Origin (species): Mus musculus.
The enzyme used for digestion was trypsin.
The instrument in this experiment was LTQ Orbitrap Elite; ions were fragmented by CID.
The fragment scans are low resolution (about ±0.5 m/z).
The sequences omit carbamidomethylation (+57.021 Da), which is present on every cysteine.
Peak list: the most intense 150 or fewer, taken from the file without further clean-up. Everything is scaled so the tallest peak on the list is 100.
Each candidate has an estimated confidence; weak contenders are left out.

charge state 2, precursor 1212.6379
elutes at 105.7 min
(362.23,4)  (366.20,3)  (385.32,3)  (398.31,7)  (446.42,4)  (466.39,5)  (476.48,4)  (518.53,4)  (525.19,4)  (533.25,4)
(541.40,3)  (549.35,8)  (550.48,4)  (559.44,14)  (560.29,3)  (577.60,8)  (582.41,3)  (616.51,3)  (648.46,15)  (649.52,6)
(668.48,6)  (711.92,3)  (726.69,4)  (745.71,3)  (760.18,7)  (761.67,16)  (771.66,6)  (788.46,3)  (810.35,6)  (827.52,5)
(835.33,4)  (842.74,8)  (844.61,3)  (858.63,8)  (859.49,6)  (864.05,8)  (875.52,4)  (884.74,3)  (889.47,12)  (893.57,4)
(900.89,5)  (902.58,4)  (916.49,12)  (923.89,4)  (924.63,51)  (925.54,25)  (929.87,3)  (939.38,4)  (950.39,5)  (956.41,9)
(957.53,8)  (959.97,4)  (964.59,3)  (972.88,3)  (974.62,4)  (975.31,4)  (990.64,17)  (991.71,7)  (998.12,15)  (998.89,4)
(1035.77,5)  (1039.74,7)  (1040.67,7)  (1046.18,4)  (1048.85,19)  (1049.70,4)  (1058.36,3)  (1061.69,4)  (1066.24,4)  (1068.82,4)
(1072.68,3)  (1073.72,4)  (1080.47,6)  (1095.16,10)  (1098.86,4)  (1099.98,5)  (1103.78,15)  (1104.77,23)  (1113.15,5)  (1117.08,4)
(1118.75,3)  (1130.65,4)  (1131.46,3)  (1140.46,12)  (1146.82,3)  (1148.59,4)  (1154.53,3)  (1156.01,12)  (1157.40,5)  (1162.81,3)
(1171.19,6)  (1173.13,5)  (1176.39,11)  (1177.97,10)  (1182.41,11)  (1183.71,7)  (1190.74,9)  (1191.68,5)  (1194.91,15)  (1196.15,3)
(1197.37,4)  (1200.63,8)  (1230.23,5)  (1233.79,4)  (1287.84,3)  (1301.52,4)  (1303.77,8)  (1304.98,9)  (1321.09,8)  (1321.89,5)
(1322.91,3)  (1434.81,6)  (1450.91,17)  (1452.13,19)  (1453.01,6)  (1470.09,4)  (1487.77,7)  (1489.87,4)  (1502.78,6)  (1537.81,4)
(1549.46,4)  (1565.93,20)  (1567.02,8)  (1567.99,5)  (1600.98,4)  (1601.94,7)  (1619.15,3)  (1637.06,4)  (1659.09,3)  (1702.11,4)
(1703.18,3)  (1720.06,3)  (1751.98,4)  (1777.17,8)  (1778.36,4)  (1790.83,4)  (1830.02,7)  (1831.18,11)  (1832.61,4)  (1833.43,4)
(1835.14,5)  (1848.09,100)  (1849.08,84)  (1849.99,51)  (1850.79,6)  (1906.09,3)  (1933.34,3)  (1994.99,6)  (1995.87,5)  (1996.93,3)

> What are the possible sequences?
LSQTFPNADFAEITKLATDLTK, 0.99

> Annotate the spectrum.
476.48 -> y4, 549.35 -> a5, 559.44 -> y5-H2O or b5-H2O, 648.46 -> y6, 649.52 -> y6 iso1, 761.67 -> y7, 788.46 -> b7, 924.63 -> y17^2 or b17^2, 956.41 -> b9-H2O, 974.62 -> b9, 990.64 -> y9, 991.71 -> y9 iso1, 998.12 -> y18^2, 1048.85 -> y19^2, 1103.78 -> y10, 1303.77 -> y12 or b12-H2O, 1434.81 -> b13, 1450.91 -> y13, 1565.93 -> y14, 1567.02 -> y14 iso1, 1637.06 -> y15, 1777.17 -> b16, 1778.36 -> b16 iso1, 1848.09 -> y17, 1849.08 -> y17 iso1

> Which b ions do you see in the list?
b7, b9, b13 and b16.

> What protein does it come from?
Albumin (Alb, P07724), residues 243 to 264.